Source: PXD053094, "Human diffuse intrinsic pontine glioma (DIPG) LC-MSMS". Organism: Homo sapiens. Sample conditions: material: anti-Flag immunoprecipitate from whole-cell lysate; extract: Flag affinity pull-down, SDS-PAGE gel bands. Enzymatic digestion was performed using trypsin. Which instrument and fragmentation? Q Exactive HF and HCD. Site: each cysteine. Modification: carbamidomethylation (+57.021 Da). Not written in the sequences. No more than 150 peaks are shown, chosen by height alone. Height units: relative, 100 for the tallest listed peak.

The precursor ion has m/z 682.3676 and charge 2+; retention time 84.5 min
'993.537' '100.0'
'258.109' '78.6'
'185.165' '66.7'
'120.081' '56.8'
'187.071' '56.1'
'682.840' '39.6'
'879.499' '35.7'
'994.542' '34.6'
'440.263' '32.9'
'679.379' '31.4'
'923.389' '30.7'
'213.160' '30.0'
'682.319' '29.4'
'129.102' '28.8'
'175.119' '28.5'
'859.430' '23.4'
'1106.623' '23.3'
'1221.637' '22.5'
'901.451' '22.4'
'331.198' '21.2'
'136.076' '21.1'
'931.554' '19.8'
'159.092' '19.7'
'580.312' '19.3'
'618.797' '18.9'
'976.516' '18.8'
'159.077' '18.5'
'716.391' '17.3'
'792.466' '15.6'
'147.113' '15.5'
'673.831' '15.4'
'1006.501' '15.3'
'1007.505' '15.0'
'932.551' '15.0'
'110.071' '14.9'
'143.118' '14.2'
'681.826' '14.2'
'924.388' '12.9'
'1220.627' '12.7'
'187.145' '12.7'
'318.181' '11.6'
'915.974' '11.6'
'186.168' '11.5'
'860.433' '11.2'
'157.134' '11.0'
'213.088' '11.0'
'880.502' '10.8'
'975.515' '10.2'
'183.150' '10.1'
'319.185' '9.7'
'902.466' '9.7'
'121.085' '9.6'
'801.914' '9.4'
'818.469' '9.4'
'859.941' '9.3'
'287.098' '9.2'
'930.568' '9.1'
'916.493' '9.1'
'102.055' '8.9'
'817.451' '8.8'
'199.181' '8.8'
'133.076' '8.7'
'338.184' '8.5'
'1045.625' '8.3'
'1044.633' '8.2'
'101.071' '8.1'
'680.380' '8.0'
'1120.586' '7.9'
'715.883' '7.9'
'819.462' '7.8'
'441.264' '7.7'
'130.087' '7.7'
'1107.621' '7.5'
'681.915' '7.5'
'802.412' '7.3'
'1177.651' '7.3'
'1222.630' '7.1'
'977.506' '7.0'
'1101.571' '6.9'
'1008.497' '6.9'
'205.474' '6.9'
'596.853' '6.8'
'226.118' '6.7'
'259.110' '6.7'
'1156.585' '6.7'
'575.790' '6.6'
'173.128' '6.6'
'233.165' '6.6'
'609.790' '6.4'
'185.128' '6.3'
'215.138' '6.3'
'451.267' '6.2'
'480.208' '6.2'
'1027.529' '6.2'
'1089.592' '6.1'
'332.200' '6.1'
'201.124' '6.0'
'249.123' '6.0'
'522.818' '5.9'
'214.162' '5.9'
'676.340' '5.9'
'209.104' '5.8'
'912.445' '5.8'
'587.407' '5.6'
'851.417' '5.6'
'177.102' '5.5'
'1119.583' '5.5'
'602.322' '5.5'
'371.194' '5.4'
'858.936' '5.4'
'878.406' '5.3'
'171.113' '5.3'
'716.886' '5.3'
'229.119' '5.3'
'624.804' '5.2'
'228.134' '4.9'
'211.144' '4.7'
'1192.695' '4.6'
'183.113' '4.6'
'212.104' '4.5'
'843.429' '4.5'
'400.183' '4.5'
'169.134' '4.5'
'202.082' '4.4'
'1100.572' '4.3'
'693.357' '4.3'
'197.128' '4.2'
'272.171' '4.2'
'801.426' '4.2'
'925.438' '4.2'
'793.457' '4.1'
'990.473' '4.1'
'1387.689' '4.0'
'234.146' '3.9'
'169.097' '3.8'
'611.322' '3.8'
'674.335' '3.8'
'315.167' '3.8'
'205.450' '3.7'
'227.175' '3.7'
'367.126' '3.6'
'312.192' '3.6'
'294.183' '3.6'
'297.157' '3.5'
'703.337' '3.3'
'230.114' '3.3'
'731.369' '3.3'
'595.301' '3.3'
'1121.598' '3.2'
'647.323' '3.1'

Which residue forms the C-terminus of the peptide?
Arginine [R].

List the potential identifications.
{"DAAINSLVEIYR": 0.99}

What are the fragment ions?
{"175.119": "y1", "338.184": "y2", "451.267": "y3", "580.312": "y4", "679.379": "y5", "792.466": "y6", "879.499": "y7", "993.537": "y8", "1106.623": "y9", "1177.651": "y10", "187.071": "b2", "258.109": "b3", "371.194": "b4", "976.516": "y8-NH3", "1089.592": "y9-NH3", "159.077": "a2", "230.114": "a3", "297.157": "INS-H2O internal", "315.167": "INS internal", "102.055": "imm(E)", "136.076": "imm(Y)", "259.110": "b3 iso1", "680.380": "y5 iso1", "880.502": "y7 iso1", "994.542": "y8 iso1", "1107.621": "y9 iso1"}